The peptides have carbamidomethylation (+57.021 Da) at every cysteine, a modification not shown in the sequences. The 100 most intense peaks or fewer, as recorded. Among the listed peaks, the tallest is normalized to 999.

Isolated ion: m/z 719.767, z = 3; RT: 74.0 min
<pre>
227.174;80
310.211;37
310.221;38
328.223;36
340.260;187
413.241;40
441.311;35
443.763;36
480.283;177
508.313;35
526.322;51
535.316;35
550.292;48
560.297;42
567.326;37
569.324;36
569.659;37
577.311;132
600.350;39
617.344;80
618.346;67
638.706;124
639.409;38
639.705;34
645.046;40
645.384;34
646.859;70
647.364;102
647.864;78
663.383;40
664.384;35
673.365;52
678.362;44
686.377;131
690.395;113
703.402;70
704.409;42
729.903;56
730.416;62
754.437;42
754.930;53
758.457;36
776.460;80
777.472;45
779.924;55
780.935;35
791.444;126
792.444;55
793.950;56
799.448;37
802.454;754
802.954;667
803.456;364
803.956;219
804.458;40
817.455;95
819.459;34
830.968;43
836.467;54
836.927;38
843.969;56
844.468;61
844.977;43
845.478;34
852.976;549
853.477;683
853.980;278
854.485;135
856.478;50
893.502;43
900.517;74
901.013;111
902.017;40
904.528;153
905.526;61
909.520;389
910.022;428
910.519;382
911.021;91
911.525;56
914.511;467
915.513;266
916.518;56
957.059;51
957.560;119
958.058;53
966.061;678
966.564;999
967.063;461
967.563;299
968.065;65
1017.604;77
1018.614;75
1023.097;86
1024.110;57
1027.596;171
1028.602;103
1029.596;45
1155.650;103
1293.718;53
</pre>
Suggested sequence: LIILTPTLHQLPSLHYGLK
Confidence in the match: very strong
Elemental formula: C103H169N25O25
Share of listed intensity explained: 78%
Termini: one end was not made by the enzyme
Order taken from the database: P6-T7, S13-L14, Y16-K19
Peak annotations: 227.174 [b2], 310.211 [int ILT-H2O], 328.223 [int ILT], 340.260 [b3], 413.241 [int LTPT], 441.311 [int IILT], 480.283 [y4], 569.324 [y10-H2O 2+], 577.311 [int PTLHQ], 617.344 [y5], 618.346 [y5 isotope], 646.859 [y11 2+], 647.364 [y11 2+ isotope], 647.864 [y11 2+ 2nd isotope], 690.395 [int PTLHQL], 703.402 [y12 2+], 799.448 [y7-H2O], 802.454 [y14 2+], 802.954 [y14 2+ isotope], 803.456 [y14 2+ 2nd isotope], 803.956 [y14 2+ 3rd isotope], 817.455 [y7], 843.969 [y15-H2O 2+], 844.468 [y15-H2O 2+ isotope], 844.977 [y15-H2O 2+ 2nd isotope], 845.478 [y15-H2O 2+ 3rd isotope], 852.976 [y15 2+], 853.477 [y15 2+ isotope], 853.980 [y15 2+ 2nd isotope], 854.485 [y15 2+ 3rd isotope], 900.517 [y16-H2O 2+], 901.013 [y16-NH3 2+], 909.520 [y16 2+], 910.022 [y16 2+ isotope], 910.519 [y16 2+ 2nd isotope], 911.021 [y16 2+ 3rd isotope], 914.511 [y8], 915.513 [y8 isotope], 916.518 [y8 2nd isotope], 957.059 [y17-H2O 2+], 966.061 [y17 2+], 966.564 [y17 2+ isotope], 967.063 [y17 2+ 2nd isotope], 967.563 [y17 2+ 3rd isotope], 1027.596 [y9], 1028.602 [y9 isotope], 1155.650 [y10]

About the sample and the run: The sample derives from Adineta vaga. Enzyme: trypsin. The mass spectrometer used for acquisition was timsTOF Pro.